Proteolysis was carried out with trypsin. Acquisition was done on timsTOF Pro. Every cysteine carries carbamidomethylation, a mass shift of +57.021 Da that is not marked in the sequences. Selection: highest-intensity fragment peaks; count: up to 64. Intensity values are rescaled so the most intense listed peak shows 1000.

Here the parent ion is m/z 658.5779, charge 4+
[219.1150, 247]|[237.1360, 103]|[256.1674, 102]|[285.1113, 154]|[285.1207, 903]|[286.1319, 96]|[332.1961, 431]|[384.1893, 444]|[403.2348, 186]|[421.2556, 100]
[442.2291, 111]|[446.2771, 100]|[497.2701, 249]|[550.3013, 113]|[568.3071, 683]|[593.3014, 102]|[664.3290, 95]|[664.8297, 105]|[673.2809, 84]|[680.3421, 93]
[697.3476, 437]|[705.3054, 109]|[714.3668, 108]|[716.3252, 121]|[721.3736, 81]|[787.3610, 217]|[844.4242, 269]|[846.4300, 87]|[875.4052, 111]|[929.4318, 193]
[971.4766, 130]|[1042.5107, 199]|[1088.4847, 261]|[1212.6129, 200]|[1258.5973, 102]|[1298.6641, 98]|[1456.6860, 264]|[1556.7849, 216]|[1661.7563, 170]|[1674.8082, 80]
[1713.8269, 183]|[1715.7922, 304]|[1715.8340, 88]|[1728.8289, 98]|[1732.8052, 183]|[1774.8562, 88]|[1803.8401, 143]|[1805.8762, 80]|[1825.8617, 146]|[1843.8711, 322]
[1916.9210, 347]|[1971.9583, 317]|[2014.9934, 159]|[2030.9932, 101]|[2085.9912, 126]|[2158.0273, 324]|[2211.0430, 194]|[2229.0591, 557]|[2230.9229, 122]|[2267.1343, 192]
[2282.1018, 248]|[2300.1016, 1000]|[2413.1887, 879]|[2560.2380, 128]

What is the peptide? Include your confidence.
AFLAAADKDGDGKIGIDEFEALVHE (confidence 99%)

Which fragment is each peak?
219.12 b2, 237.14 internal VH, 256.17 internal LAA, 285.12 y2, 332.20 b3, 384.19 y3, 403.23 b4, 421.26 internal ALVH, 497.27 y4, 550.30 y5-H2O, 568.31 y5, 697.35 y6, 844.42 y7, 1088.48 y9, 1258.60 y11, 1556.78 y14, 1728.83 y16, 1825.86 y17-H2O, 1843.87 y17, 1916.92 b19-H2O, 1971.96 y18, 2158.03 y20, 2211.04 y21-H2O, 2229.06 y21, 2282.10 y22-H2O, 2300.10 y22, 2413.19 y23, 2560.24 y24